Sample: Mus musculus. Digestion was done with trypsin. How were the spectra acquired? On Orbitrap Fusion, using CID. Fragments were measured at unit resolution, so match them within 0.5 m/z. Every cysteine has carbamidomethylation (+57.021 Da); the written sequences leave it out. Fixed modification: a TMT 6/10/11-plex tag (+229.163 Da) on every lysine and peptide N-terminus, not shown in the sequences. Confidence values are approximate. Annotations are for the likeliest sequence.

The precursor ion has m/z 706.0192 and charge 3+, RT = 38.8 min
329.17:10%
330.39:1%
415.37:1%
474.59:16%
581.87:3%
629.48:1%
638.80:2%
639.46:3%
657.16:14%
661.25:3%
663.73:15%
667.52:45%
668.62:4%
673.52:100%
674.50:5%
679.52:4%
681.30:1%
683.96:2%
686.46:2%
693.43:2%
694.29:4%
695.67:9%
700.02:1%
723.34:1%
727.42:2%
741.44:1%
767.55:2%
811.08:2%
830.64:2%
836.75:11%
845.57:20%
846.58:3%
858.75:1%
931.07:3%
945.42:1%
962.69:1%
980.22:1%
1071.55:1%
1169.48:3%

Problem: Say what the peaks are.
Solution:
- 329.17: y3
- 727.42: y7
- 1169.48: y11
- 474.59: b5^2
- 581.87: b7^2
- 638.80: b8^2
- 695.67: b9^2
- 1071.55: y11-H3PO4
- 845.57: b13-H3PO4^2
- 673.52: prec-H3PO4^3

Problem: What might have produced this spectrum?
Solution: KSTGDSQNLGSSS[Phospho]PGR (good) or KSTGDSQNLGSS[Phospho]SPGR (speculative)

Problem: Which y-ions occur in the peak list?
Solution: y3, y7 and y11.

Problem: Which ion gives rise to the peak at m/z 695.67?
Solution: The ion b9^2 gives the peak at m/z 695.67; it corresponds to the first 9 residues (KSTGDSQNL), charge 2+.

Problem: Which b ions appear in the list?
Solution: b5, b7, b8 and b9.